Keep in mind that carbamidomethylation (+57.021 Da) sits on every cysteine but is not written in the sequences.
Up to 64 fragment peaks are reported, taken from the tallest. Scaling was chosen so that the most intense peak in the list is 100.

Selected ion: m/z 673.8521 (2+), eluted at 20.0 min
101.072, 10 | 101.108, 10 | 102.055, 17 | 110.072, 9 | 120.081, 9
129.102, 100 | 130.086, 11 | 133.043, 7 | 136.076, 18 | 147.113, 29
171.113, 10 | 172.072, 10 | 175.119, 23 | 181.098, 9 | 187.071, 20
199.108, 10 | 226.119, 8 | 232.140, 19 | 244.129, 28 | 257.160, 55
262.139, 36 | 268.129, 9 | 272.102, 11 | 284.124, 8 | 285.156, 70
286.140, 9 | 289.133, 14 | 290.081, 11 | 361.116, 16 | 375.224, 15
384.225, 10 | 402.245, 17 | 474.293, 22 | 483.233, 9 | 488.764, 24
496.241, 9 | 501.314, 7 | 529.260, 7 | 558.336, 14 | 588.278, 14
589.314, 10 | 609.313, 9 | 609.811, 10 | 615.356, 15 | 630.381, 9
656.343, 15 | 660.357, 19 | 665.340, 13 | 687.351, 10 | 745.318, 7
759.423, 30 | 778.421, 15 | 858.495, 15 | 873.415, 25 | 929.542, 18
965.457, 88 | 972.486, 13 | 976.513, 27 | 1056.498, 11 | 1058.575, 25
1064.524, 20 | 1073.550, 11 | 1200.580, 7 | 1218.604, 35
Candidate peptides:
1. KCEAVVADVLDK	99%
PTMs: only the fixed ones | Molecular formula: C57H99N15O20S | Monoisotopic mass: 1345.6912 Da | Precursor error: -1.1 ppm | Explained intensity: 47% | Bond coverage: 11 of 11 | From protein: Peroxisomal multifunctional enzyme type 2 (HSD17B4, P51659) | Measured neutral mass: 1345.690 Da | Order not fixed by the main ion series: none
Assigned peaks:
  147.113 y1
  262.139 y2
  375.224 y3
  474.293 y4
  589.314 y5
  660.357 y6
  759.423 y7
  858.495 y8
  929.542 y9
  1058.575 y10
  1218.604 y11
  609.811 y11++
  289.133 b2
  588.278 b5
  687.351 b6
  873.415 b8
  972.486 b9
  1200.580 b11
  129.102 y1-H2O
  130.086 y1-NH3
  244.129 y2-H2O
  101.108 a1
  665.340 prec-NH3++
  286.140 internal VAD
  361.116 internal CEA
  102.055 Imm-E
  133.043 Imm-C(cam)

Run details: The material is from Homo sapiens. Conditions of this sample: run type: fraction series; strain: Hep3B; material: cells; health: hepatocellular carcinoma; method: Q Exactive, data-dependent LC-MS/MS; fraction: fraction 21. Fragment ions were generated by HCD.